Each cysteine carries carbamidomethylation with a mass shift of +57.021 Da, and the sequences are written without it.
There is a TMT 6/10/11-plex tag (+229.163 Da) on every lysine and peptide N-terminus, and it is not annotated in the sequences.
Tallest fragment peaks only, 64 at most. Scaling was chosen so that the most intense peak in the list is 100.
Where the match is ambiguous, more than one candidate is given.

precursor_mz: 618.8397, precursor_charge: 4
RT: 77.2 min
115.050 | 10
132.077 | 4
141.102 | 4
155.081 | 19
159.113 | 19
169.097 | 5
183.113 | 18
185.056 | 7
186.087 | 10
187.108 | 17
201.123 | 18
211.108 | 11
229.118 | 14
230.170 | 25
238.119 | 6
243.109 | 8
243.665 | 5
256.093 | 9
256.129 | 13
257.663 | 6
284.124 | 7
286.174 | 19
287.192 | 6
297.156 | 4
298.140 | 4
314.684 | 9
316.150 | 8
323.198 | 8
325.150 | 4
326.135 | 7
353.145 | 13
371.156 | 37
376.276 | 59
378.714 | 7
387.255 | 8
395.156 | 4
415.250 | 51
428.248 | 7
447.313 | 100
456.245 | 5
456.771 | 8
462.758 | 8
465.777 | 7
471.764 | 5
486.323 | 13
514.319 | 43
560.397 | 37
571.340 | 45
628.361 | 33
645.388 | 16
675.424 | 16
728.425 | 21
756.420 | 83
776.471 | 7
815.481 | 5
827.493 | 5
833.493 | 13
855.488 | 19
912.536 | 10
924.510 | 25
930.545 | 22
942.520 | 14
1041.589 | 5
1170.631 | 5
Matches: {"GQVGGQVSVEVDSAPGTDLAK": 0.99}
Molecular formula: C100[13C]8H180N26[15N]2O37
Theoretical neutral mass: 2471.3273 Da
Precursor error: +1.0 ppm
Share of listed intensity explained: 86%
From protein: Keratin, type I cytoskeletal 19 (KRT19, P08727)
Location: 227-247
Neutral mass: 2471.330 Da
Residues whose order the peaks leave open: V11-A14
Assignments: [(447.31, "y(2)"), (756.42, "b(6)"), (376.28, "y(1)"), (415.25, "b(2)"), (571.34, "b(4)"), (514.32, "b(3)"), (560.40, "y(3)"), (371.16, "internal DSAP"), (628.36, "b(5)"), (924.51, "b(8)-H2O"), (230.17, "intact tag"), (930.55, "y(7)"), (728.43, "a(6)"), (159.11, "internal VS-CO"), (155.08, "internal PG"), (855.49, "b(7)"), (286.17, "internal VSV"), (201.12, "internal VE-CO"), (187.11, "internal VS"), (675.42, "y(4)"), (229.12, "internal VE"), (942.52, "b(8)"), (833.49, "y(6)"), (486.32, "a(3)"), (256.13, "internal SAP"), (211.11, "internal VE-H2O"), (186.09, "internal GQ"), (115.05, "internal GG"), (912.54, "y(7)-H2O"), (243.11, "internal GGQ"), (316.15, "internal SVE"), (387.26, "a(2)"), (456.77, "y(7)-H2O²⁺"), (776.47, "y(5)"), (465.78, "y(7)²⁺"), (287.19, "b(1)"), (238.12, "internal SAP-H2O"), (169.10, "internal AP"), (1170.63, "b(10)"), (827.49, "a(7)"), (815.48, "y(6)-H2O"), (1041.59, "b(9)"), (298.14, "internal SVE-H2O"), (141.10, "internal AP-CO")]

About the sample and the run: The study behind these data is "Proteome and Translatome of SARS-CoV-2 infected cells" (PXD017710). Derived from Homo sapiens. The sample: run type: fraction series; material: cells; fraction: 3. Protein digestion was performed with trypsin. Measured on Q Exactive HF (HCD).